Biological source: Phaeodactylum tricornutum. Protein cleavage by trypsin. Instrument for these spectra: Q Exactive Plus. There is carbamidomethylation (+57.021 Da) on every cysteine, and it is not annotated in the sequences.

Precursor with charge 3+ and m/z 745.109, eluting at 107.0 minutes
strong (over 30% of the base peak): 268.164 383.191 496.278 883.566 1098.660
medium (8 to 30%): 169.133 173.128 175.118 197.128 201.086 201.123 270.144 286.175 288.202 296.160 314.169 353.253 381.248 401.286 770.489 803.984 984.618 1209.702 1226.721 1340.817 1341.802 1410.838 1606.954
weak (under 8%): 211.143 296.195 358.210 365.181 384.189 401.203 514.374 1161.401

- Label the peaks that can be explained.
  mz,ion
383.191,b(4)-18
268.164,internal PVA
1098.660,y(9)
883.566,y(7)
496.278,b(5)-18
1226.721,y(10)
169.133,internal PV-28
175.118,y(1)
296.160,b(3)-18
770.489,y(6)
197.128,internal PV
984.618,y(8)
314.169,b(3)
173.128,internal SI-28
381.248,internal LPVA
1209.702,y(10)-17
803.984,y(14)^2+
201.086,b(2)
1606.954,y(14)
1410.838,y(12)
286.175,a(3)
201.123,internal SI
288.202,y(2)
401.286,y(3)
211.143,internal LP
514.374,y(4)
401.203,b(4)

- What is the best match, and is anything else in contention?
  [Acetyl]-ASISLLPVALQNTLQQIIIR, probable, 90%

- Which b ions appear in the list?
  b2, b3 and b4.

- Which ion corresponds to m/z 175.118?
  Ion: y(1). m/z: 175.118. Corresponds to the last residue (R), charge 1+.

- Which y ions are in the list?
  y1, y2, y3, y4, y6, y7, y8, y9, y10, y12 and y14.

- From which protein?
  Uncharacterized protein (PTTT1_LOCUS1581, A0A8J9WZB4), residues 2 to 21.